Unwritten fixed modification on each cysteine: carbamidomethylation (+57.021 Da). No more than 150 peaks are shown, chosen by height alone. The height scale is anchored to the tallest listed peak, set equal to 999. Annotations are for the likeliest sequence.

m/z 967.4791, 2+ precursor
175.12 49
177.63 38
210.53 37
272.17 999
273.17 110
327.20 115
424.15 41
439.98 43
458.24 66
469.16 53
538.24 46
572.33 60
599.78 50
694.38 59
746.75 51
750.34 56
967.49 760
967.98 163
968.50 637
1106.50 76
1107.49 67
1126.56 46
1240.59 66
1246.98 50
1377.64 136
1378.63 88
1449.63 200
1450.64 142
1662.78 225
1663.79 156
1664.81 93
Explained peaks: 175.12 is y1 | 272.17 is y2 | 273.17 is y2 isotope | 327.20 is b3 | 458.24 is b4 | 694.38 is b6 | 967.49 is prec^2 | 1126.56 is y10 | 1240.59 is y11 | 1377.64 is y12 | 1378.63 is y12 isotope | 1662.78 is b15 | 1663.79 is b15 isotope | 1664.81 is b15 2nd isotope
Peptide: VINMVHNLLSSHDSDPR
Conf.: very likely, 90%
PTMs: none | Elemental formula: C81H132N26O27S | Calculated monoisotopic mass: 1932.9476 Da | Precursor error: -2.0 ppm | Share of listed intensity explained: 62% | Backbone bonds with an ion: 7 of 16 | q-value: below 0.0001 | From protein: Dedicator of cytokinesis protein 7 (DOCK7, Q96N67) | Protein positions: 1212-1228 | Measured neutral mass: 1932.944 Da | Order not fixed by the main ion series: V1-N3, L8-D15

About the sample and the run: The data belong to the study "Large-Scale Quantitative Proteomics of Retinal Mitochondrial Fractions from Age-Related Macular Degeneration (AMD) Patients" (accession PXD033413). Species of origin: Homo sapiens. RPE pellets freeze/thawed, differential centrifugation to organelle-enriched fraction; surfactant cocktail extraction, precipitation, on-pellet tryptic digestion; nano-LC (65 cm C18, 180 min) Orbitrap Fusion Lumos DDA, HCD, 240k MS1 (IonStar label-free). Experimental condition: material: retinal pigment epithelium, organelle-enriched fraction; clinical group: no AMD (Minnesota Grading System stage 1). The digest was prepared with trypsin. The instrument was Orbitrap Fusion Lumos.